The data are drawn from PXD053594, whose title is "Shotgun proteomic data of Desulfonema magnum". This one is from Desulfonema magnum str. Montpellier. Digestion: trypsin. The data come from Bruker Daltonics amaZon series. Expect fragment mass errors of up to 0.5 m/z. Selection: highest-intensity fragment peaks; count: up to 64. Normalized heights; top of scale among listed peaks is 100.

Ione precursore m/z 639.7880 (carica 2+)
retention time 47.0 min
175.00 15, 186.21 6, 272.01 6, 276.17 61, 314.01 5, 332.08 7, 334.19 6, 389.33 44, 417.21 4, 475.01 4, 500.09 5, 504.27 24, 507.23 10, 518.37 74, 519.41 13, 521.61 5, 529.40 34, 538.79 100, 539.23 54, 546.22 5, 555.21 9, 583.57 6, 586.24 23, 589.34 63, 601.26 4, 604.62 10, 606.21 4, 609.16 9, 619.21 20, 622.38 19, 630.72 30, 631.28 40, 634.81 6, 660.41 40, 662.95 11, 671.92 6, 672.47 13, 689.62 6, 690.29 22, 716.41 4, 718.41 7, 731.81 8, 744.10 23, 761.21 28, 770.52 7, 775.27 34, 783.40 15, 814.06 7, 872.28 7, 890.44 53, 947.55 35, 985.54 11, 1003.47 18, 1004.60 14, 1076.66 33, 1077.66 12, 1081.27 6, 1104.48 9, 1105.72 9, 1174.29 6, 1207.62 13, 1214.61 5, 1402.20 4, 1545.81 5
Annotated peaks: 276.17 is y2+ +TR | 389.33 is y3+ +I | 518.37 is y4+ +E | 589.34 is y5+ +A | 660.41 is y6+ +A | 775.27 is y7+ +D | 890.44 is y8+ +D | 947.55 is y9+ +G | 1076.66 is y10+ +E | 538.79 is y10++ | 1207.62 is y11+ +M | 604.62 is y11++ | 332.08 is b3+ +AME | 504.27 is b5+ +GD | 619.21 is b6+ +D | 690.29 is b7+ +A | 761.21 is b8+ +A | 1003.47 is b10+ +EI | 1104.48 is b11+ +T | 601.26 is b6-H2O+ | 872.28 is b9-H2O+ | 985.54 is b10-H2O+ | 175.00 is a2+ or y1+ | 630.72 is p-H2O++ | 519.41 is y4+ iso1 | 1004.60 is b10+ iso1 | 1077.66 is y10+ iso1
Ranked matches:
- AMEGDDAAEITR [99%]
Chemical formula: C50H83N15O22S
Calculated monoisotopic mass: 1277.5558 Da
Precursor error: +4.4 ppm
Intensity explained: 66%
Bonds covered: 11 of 11
Protein: Chaperone protein DnaK (dnaK, A0A975BRW0)
Residues: 556-567
Species: Desulfonema magnum
Residues whose order the peaks leave open: none